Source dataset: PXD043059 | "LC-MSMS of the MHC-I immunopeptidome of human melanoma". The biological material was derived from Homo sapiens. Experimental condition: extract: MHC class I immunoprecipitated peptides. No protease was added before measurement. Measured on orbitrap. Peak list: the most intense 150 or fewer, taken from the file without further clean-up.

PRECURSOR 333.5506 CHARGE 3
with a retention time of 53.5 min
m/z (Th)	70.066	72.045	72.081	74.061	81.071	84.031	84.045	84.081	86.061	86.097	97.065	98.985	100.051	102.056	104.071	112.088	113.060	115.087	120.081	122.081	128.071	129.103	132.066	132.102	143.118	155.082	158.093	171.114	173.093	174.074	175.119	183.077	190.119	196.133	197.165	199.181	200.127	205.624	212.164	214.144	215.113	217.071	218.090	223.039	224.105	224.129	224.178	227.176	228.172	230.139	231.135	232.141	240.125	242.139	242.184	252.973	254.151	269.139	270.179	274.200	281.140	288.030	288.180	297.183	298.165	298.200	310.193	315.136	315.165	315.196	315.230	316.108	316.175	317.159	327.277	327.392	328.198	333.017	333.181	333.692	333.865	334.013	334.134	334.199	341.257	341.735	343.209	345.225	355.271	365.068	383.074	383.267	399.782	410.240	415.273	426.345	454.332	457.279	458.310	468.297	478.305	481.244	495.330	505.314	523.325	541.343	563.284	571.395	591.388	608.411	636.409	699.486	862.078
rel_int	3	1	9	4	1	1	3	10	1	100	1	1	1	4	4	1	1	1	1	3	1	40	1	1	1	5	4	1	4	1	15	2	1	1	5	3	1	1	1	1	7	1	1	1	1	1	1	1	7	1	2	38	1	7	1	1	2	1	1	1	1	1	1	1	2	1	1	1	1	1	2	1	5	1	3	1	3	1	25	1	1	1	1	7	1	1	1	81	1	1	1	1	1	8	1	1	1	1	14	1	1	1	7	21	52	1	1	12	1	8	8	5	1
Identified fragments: {"86.097": "imm L/I", "345.225": "y3", "523.325": "b5-H2O", "232.141": "y2", "175.119": "y1", "458.310": "y4", "571.395": "y5", "84.081": "imm K-NH3", "72.081": "imm V", "410.240": "b4-H2O", "636.409": "b6-H2O", "215.113": "y2-NH3", "228.172": "int. VK", "699.486": "y6", "158.093": "y1-NH3", "173.093": "a2", "102.056": "a1", "84.045": "imm E-H2O", "328.198": "y3-NH3", "199.181": "int. LI-CO", "183.077": "b2-H2O", "112.088": "imm R-NH3", "355.271": "int. KLI", "143.118": "int. AV-CO", "341.735": "y6-NH3++", "171.114": "int. AV", "399.782": "y7++", "227.176": "int. LI", "205.624": "b4-H2O++", "341.257": "int. VKL"}
Matches:
* EAVKLIIGR [99%]
Calculated mass: 997.6284 Da
Precursor error: +1.6 ppm
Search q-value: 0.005
Protein: Tudor and KH domain-containing protein (TDRKH, Q9Y2W6)
Species: Homo sapiens
Measured neutral mass: 997.630 Da
Stretches of unproven order: E1-A2